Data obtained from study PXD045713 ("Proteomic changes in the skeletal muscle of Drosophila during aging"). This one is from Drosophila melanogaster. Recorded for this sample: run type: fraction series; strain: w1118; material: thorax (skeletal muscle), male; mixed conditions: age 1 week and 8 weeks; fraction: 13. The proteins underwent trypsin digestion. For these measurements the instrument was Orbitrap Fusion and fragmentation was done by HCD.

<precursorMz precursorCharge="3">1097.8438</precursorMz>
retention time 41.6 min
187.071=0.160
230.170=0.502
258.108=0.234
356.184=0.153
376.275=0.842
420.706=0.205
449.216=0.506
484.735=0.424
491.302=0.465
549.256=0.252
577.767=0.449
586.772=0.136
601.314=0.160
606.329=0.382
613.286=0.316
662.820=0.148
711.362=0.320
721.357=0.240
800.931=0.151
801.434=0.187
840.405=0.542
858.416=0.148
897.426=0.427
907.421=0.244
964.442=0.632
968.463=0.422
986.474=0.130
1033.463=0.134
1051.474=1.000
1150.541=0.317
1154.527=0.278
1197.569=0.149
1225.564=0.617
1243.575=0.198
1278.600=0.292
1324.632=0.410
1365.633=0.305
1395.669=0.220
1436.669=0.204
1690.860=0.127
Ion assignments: 376.275 (y1 +K(tmt)), 491.302 (y2 +D), 606.329 (y3 +D), 721.357 (y4 +D), 907.421 (y6 +GE), 964.442 (y7 +G), 1051.474 (y8 +S), 1150.541 (y9 +V), 1278.600 (y11 +GA), 1365.633 (y12 +S), 1436.669 (y13 +A), 601.314 (b5), 858.416 (b8 +GAE), 986.474 (b10 +GA), 1243.575 (b13 +EGA), 1033.463 (y8-H2O), 711.362 (b7-H2O), 840.405 (b8-H2O), 897.426 (b9-H2O), 968.463 (b10-H2O), 1154.527 (b12-H2O), 1225.564 (b13-H2O), 1324.632 (b14-H2O), 1395.669 (b15-H2O), 187.071 (internal-AD), 258.108 (internal-GAE), 230.170 (cleaved tag)
Sequence: (tmt)-GAGADGAEGAEGAVAGEGGAAASGAVSGGEDDDK(tmt)
Estimated confidence: high, 90%
Precursor mass error: -2.5 ppm | Intensity explained: 75% | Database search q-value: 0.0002 | Protein: Synapse-associated protein of 47 kDa (Sap47, Q960T2) | Species: Drosophila melanogaster | Residues whose order the peaks leave open: G1-D5, G6-E8, G9-A10, E11-A13, V14-A21, G24-A25, G29-E30